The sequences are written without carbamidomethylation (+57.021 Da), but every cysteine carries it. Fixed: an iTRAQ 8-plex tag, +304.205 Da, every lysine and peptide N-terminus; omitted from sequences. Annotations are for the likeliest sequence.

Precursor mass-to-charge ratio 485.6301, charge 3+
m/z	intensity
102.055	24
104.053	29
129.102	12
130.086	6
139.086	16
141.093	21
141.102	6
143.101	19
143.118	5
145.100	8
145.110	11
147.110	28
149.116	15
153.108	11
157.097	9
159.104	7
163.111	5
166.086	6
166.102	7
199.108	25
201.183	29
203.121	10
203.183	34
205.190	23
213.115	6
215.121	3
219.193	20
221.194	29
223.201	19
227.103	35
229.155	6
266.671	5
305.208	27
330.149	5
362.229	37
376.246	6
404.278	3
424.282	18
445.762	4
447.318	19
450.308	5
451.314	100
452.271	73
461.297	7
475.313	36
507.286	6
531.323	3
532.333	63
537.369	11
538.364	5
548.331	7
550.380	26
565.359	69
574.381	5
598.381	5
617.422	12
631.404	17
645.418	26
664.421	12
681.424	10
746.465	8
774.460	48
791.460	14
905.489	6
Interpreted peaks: 102.055 E immonium, 305.208 tag ion, 424.282 a1, 445.762 y5 2+, 451.314 y1, 537.369 a2, 548.331 y2-NH3, 565.359 b2, 664.421 y3, 791.460 b4
Proposed sequence: FLPEVNK, favoured
Observed mass: 1453.868 Da

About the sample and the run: Digested with trypsin. Tandem mass spectra were obtained on Q Exactive.